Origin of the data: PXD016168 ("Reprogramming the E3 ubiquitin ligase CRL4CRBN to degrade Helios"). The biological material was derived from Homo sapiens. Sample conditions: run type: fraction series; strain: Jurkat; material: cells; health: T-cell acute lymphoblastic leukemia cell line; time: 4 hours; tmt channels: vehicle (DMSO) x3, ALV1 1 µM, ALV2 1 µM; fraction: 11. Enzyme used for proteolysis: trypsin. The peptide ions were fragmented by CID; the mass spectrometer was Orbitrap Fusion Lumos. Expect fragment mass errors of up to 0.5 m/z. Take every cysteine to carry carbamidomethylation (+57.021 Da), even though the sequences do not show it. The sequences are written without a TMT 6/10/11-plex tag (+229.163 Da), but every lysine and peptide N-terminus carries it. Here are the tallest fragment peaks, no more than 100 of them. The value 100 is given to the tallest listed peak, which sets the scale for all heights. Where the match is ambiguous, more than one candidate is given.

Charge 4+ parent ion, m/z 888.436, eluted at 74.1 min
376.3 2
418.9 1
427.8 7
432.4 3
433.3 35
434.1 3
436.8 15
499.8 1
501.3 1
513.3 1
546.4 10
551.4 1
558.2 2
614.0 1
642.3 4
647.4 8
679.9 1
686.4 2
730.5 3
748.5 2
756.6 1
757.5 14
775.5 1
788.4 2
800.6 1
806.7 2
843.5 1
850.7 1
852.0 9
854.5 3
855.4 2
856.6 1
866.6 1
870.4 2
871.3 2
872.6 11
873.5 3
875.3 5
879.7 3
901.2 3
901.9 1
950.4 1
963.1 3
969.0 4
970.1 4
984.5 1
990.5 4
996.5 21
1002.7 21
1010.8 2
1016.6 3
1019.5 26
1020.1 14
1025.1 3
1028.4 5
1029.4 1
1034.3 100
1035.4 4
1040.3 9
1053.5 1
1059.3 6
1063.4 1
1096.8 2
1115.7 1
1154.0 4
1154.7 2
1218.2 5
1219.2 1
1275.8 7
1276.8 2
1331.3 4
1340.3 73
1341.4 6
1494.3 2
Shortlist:
1. GPEEASSEVQDTNEVHVPGDQDEPQTLGK: confident, 99%
Mods: only the fixed ones
Molecular formula: C143[13C]8H238N38[15N]2O58
Share of listed intensity explained: 48%
Bond coverage: 14 of 28
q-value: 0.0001
Precursor neutral mass: 3549.715 Da
Order not shown by the fragments: G1-E4, A5-E8, V9-Q10, D11-E14, P18-D20, P24-Q25, G28-K29
Peak annotations:
m/z 433.3: y2+
m/z 436.8: y6++
m/z 546.4: y3+
m/z 642.3: b4+
m/z 647.4: y4+
m/z 757.5: y5-H2O+ or y12++
m/z 852.0: b14++
m/z 854.5: y6-H2O+
m/z 872.6: y6+
m/z 873.5: y6+ iso1
m/z 875.3: y14++
m/z 970.1: b16++
m/z 1016.6: b8+
m/z 1019.5: b17++
m/z 1154.0: b20++
m/z 1154.7: y19++
m/z 1218.2: b21++
m/z 1275.8: b22++
m/z 1331.3: b23-H2O++
m/z 1340.3: b23++
m/z 1494.3: b26-H2O++